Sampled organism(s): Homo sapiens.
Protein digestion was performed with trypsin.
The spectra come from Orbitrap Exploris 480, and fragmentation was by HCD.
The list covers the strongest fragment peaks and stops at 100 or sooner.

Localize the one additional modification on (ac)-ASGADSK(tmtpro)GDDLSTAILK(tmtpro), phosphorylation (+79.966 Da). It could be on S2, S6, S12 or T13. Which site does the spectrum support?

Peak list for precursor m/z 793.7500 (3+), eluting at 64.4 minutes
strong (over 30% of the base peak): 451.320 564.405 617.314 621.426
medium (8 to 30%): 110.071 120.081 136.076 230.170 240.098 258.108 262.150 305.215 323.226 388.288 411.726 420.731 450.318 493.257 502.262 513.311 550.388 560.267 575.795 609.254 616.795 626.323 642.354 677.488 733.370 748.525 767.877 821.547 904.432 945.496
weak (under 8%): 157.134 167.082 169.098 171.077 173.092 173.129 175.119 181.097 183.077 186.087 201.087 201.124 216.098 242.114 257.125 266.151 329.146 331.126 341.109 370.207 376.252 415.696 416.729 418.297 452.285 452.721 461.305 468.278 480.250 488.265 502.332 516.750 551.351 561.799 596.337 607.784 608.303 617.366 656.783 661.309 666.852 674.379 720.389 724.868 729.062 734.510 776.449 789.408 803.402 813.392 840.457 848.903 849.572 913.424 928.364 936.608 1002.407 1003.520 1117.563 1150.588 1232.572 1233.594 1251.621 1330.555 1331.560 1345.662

The site that agrees with b2+ at 201.087, b3+ at 258.108 and b4+ at 329.146 is S6 and not S2. The modification must be on S6, not on S12, to fit y6+ at 936.608 and b10+ at 1330.555. The site that agrees with y5+ at 849.572, y6+ at 936.608 and b10+ at 1330.555 is S6 and not T13. The modification is located at S6, i.e. (ac)-ASGADS(ph)K(tmtpro)GDDLSTAILK(tmtpro).

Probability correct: 99%
Matched peaks:
- 451.32: y1+ +K(tmtpro)
- 564.41: y2+ +L
- 677.49: y3+ +I
- 748.53: y4+ +A
- 849.57: y5+ +T
- 936.61: y6+ +S
- 201.09: b2+ +(ac)-AS
- 258.11: b3+ +G
- 329.15: b4+ +A
- 1330.56: b10+
- 183.08: b2-H2O+
- 240.10: b3-H2O+
- 945.50: b7-H3PO4+
- 1232.57: b10-H3PO4+
- 616.80: b10-H3PO4++
- 1345.66: b11-H3PO4+
- 173.09: a2+
- 216.10: SGA internal
- 331.13: SGAD internal
- 720.39: K(tmtpro)GDD internal
- 305.22: intact tag
- 1331.56: b10+ M+1